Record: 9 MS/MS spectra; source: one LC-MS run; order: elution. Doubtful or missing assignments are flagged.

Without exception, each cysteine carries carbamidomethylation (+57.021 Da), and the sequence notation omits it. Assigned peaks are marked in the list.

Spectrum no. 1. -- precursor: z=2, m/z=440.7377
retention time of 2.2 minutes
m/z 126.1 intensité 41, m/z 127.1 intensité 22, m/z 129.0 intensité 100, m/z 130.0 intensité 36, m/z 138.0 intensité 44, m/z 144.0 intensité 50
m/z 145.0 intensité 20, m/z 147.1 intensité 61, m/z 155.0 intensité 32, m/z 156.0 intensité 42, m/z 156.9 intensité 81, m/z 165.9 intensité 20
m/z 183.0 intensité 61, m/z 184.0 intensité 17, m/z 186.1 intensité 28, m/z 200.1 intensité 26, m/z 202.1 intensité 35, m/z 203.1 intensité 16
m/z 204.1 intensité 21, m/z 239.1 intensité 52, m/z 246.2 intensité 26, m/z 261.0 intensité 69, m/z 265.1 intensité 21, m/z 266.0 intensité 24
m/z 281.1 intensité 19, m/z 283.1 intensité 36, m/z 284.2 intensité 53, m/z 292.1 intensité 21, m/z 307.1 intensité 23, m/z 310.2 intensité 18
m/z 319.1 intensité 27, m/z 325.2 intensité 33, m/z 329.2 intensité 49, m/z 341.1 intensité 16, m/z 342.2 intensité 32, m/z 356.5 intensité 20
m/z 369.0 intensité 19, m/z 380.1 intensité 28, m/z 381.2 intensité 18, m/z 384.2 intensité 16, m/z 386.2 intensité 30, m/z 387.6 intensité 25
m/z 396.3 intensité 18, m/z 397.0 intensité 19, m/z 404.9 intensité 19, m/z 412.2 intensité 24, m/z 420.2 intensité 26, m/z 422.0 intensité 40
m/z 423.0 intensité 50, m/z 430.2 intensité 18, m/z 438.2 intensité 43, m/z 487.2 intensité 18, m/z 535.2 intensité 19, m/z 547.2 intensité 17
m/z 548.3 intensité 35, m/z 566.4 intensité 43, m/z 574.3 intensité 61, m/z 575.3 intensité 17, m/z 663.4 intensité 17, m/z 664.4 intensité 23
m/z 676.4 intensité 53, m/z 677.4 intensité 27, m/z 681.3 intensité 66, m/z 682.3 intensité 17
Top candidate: unknown

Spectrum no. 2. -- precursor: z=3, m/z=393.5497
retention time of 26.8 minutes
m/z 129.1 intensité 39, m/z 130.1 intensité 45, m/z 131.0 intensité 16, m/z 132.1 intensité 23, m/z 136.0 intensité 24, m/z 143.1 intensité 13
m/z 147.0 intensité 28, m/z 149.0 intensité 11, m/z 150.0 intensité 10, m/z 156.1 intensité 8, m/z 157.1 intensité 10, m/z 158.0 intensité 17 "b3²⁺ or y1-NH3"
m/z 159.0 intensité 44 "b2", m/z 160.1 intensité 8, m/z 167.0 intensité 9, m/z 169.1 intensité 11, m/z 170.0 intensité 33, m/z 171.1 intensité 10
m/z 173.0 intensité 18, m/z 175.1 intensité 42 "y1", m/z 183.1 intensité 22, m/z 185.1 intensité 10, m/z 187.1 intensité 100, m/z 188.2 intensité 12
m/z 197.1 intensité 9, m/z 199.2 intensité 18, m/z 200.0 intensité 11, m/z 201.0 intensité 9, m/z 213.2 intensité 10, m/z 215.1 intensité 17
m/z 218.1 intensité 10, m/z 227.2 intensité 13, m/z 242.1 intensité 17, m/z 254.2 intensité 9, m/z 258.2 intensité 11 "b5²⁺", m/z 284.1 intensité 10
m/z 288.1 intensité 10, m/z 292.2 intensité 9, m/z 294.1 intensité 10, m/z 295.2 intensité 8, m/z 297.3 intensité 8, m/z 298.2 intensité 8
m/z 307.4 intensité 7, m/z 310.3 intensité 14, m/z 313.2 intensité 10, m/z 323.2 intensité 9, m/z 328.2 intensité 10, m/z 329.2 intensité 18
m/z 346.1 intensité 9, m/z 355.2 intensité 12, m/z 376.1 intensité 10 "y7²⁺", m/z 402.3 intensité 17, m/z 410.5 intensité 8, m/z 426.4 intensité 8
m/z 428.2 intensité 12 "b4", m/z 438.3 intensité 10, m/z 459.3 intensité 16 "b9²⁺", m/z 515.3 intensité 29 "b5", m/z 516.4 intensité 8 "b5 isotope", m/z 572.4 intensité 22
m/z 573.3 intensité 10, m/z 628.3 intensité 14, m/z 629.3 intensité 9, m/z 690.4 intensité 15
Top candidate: SARLSASFPSR
ID confidence: doubtful, 20%
Next best: SIPMTVDFIR (doubtful, 10%); none of these (leaning, 70%)

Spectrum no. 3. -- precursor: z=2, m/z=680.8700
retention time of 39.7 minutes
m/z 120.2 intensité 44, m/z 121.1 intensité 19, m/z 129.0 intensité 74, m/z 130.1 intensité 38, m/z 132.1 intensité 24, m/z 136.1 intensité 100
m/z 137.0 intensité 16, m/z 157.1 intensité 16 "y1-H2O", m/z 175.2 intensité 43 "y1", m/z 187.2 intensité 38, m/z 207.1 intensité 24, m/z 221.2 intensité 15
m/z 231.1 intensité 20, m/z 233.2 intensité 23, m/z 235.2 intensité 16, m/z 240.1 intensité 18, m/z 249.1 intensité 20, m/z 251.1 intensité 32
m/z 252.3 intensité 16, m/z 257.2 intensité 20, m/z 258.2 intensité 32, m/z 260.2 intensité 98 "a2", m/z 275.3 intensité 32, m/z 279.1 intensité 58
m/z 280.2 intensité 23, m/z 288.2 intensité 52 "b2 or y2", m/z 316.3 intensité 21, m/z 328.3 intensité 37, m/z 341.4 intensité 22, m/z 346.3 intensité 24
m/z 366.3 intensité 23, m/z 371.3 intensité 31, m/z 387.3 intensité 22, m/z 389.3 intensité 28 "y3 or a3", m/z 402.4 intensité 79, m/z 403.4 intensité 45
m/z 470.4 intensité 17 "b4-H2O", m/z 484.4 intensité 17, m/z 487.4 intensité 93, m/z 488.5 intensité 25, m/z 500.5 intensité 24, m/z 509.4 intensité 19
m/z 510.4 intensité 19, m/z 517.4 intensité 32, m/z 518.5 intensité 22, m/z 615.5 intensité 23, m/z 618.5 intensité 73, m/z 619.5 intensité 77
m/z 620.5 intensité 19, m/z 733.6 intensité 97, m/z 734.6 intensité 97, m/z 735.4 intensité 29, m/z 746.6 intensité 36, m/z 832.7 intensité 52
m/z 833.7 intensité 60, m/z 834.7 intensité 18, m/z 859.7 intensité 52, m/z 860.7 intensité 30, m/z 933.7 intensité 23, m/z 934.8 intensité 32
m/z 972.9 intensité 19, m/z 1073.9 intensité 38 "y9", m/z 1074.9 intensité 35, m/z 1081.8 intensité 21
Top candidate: [Acetyl]-MNEAKVKETLR
ID confidence: doubtful, 25%
Next best: none of these (leaning, 75%)

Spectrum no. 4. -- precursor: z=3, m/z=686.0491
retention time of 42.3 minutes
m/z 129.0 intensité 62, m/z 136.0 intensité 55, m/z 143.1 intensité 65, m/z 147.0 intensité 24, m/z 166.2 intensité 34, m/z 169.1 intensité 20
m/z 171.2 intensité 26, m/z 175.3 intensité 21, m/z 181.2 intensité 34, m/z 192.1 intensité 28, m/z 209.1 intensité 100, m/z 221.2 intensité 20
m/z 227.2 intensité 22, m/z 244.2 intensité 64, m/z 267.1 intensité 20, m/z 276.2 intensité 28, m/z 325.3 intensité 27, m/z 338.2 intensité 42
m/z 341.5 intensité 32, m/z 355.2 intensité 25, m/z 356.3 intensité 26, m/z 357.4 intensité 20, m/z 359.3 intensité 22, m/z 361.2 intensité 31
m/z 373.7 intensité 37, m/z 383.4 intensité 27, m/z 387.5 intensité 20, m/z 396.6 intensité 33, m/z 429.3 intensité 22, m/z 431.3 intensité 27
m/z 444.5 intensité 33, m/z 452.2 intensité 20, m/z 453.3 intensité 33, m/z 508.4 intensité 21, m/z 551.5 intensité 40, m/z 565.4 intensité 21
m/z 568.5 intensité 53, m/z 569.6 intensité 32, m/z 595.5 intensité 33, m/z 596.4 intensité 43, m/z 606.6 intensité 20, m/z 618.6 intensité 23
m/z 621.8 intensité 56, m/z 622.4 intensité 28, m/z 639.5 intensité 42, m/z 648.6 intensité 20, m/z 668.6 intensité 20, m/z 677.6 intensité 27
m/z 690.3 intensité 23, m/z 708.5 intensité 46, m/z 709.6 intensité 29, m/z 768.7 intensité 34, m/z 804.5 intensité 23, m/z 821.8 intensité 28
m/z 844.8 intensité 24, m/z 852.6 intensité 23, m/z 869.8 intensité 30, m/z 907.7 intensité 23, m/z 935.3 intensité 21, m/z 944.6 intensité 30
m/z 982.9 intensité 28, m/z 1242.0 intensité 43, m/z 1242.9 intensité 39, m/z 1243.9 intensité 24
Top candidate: not identified

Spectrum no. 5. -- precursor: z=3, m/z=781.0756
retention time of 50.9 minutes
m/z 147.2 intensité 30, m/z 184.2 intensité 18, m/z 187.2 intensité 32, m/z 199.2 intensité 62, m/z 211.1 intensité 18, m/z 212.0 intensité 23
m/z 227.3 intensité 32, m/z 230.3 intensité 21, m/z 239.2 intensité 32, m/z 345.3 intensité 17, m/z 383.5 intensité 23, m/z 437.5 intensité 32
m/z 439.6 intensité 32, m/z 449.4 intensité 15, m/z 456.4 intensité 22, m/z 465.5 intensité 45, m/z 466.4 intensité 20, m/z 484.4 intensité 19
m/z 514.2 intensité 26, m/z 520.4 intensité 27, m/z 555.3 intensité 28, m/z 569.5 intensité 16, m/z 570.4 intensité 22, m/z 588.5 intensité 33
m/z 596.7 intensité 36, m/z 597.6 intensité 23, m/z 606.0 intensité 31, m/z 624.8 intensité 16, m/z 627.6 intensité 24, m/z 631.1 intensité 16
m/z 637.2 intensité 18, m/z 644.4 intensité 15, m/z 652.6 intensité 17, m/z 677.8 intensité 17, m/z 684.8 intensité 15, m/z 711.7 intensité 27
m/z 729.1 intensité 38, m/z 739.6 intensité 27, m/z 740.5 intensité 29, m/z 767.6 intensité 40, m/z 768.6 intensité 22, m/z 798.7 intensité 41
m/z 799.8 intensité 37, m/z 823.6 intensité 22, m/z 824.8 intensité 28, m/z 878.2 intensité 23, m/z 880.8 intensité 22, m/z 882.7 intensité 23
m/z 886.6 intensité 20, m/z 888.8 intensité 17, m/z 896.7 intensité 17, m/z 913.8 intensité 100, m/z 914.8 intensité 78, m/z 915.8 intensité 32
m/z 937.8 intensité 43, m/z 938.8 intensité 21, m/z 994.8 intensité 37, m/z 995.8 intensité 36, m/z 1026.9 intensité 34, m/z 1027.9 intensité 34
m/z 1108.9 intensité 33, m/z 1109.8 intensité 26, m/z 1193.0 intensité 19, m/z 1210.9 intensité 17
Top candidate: not identified

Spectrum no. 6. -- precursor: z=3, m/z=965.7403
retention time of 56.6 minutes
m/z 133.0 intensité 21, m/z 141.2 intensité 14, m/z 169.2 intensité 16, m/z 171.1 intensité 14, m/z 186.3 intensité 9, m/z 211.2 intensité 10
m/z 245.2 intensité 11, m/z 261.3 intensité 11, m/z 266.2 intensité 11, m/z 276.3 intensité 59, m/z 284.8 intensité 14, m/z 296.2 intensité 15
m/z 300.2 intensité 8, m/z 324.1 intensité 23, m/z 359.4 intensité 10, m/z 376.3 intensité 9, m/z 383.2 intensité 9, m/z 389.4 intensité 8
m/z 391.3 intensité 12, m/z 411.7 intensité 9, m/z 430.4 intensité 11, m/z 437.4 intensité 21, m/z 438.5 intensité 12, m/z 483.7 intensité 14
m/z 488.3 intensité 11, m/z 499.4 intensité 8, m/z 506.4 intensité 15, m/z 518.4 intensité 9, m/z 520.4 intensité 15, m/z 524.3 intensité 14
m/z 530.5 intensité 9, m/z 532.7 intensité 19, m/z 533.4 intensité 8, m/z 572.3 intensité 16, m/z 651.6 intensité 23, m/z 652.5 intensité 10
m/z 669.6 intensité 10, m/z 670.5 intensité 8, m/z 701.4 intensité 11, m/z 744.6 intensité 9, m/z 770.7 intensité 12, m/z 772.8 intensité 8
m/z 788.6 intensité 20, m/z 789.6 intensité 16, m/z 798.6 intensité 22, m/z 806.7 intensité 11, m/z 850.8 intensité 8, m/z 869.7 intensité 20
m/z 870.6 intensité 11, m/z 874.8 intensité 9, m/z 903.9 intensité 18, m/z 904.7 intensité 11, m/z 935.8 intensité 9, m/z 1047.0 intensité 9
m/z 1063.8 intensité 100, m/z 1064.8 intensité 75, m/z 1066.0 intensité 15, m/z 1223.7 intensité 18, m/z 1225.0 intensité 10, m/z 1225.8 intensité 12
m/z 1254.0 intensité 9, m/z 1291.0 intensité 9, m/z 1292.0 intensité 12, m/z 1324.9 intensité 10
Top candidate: none found

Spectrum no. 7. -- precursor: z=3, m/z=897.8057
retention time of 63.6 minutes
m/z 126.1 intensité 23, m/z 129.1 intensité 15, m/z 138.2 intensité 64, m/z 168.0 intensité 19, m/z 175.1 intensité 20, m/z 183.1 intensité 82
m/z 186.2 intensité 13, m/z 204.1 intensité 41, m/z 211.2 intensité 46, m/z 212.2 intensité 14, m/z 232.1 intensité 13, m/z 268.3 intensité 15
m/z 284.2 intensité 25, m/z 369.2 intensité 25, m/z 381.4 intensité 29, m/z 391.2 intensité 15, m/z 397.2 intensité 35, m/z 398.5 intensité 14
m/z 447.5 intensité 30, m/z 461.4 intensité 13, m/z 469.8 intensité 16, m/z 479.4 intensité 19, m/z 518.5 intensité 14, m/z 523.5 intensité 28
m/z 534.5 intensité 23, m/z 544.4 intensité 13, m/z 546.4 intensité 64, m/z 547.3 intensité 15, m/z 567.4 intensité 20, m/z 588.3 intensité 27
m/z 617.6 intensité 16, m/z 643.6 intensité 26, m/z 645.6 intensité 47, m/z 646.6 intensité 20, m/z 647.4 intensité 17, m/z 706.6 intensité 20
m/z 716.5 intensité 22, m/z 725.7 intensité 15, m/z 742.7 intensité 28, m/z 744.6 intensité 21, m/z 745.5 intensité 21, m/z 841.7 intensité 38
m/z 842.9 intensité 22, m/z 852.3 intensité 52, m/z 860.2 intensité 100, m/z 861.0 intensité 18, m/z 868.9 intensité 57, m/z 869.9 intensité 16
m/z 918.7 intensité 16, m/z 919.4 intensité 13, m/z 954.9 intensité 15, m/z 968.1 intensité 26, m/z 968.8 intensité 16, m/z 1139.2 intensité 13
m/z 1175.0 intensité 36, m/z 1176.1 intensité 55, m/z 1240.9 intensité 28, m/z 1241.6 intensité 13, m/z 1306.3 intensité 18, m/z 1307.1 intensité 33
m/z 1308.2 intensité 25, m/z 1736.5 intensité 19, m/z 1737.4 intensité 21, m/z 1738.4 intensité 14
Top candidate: no peptide assigned

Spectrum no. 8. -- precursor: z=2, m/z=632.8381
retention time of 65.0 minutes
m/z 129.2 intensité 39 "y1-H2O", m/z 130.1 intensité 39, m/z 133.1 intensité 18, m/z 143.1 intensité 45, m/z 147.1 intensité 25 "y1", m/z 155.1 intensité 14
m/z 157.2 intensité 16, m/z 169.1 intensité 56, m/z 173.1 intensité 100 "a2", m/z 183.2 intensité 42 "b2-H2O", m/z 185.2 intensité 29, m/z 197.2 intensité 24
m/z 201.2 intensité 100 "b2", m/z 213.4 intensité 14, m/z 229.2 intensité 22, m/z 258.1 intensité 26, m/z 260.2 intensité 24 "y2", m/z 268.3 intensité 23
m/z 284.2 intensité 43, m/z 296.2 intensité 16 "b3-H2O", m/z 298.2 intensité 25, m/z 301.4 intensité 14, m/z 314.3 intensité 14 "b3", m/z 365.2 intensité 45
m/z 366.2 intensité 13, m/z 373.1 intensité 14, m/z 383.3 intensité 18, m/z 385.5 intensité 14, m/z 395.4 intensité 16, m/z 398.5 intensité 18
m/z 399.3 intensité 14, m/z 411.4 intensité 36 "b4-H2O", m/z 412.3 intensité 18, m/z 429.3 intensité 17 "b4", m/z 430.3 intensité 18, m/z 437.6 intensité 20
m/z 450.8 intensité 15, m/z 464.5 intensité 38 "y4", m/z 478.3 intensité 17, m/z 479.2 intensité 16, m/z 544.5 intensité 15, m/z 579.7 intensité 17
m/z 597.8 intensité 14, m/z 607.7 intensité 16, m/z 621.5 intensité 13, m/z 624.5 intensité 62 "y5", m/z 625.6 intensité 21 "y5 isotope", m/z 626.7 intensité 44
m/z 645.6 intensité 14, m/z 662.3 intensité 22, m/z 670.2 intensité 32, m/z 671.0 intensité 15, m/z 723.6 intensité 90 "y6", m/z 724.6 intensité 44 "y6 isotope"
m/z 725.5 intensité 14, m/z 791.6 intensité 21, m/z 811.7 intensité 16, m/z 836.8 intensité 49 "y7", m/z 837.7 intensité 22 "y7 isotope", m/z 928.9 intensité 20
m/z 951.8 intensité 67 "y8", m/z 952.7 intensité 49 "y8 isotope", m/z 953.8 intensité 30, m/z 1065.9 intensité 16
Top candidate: EAIDIVCGFLK
ID confidence: confident, 98%
Formula: C57H93N13O17S; Calculated monoisotopic mass: 1263.6533 Da; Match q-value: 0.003

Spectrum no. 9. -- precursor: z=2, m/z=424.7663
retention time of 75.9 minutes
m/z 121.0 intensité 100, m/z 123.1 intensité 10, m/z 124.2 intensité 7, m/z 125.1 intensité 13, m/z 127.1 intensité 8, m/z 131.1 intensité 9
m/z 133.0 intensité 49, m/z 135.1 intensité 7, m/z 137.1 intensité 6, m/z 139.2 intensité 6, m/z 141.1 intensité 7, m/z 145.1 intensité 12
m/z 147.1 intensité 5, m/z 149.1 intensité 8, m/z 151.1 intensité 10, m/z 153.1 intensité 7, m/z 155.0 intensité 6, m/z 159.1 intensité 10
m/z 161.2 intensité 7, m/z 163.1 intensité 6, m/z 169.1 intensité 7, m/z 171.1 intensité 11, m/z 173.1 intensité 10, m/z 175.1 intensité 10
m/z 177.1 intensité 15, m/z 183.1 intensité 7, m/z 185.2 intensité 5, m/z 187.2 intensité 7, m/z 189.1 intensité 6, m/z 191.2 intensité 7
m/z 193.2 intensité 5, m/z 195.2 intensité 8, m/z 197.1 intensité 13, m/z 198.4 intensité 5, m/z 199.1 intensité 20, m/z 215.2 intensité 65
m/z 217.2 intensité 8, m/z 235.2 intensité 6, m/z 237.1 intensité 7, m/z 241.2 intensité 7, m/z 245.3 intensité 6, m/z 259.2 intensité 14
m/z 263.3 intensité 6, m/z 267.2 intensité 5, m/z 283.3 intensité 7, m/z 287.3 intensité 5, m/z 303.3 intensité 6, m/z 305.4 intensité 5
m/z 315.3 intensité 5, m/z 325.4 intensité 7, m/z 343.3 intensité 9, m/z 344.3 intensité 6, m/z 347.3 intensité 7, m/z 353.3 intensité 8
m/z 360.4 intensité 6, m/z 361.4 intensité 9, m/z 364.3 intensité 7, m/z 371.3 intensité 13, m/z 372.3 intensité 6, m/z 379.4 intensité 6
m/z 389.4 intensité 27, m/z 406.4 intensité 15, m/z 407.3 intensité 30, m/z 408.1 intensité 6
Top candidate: unknown

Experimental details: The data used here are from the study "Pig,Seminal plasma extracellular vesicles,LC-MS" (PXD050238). Sample organism: Sus scrofa domesticus. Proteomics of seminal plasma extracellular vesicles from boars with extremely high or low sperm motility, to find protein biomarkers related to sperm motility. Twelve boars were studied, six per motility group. Sample conditions: strain: Yorkshire; material: seminal plasma extracellular vesicles; extract: ultracentrifugation-isolated vesicles, urea lysis, FASP trypsin digest. Peptides were produced with trypsin as the protease. Data were collected with HCD fragmentation on Orbitrap Fusion. Fragment tolerance: 0.5 m/z.